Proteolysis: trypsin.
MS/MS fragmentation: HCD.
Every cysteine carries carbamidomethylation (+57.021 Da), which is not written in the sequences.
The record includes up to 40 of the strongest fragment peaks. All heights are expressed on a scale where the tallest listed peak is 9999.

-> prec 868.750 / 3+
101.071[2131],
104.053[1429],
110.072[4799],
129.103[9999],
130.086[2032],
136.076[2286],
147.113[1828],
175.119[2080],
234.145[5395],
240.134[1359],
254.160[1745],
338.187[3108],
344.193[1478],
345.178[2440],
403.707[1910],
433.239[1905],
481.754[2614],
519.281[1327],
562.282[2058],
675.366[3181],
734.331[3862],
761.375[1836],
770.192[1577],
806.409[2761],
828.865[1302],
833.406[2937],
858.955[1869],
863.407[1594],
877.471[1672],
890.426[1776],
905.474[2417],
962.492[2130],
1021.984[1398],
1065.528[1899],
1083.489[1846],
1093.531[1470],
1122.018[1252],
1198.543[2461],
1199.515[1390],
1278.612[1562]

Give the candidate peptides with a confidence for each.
{"PRHQGVMVGMGQKDSYVGDEAQSK": "99%"}

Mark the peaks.
immonium Q at 101.071 | immonium M at 104.053 | immonium H at 110.072 | y1-H2O at 129.103 | y1-NH3 at 130.086 | immonium Y at 136.076 | y1 at 147.113 | y2 at 234.145 | b2 at 254.160 | b6++ at 338.187 | y3-H2O at 344.193 | y3-NH3 at 345.178 | b7++ at 403.707 | y4 at 433.239 | b9++ at 481.754 | b4 at 519.281 | y5 at 562.282 | b6 at 675.366 | y7 at 734.331 | b14++ at 761.375 | b7 at 806.409 | y8 at 833.406 | b8 at 905.474 | b9 at 962.492 | b19++ at 1021.984 | y10 at 1083.489 | b10 at 1093.531 | b21++ at 1122.018 | b12 at 1278.612

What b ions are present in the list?
b2, b4, b6, b7, b8, b9, b10, b12, b14, b19 and b21.

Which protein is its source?
Actin, cytoplasmic 2 (ACTG1, P63261), residues 38 to 61; the same sequence is also encoded elsewhere (other genes: 5).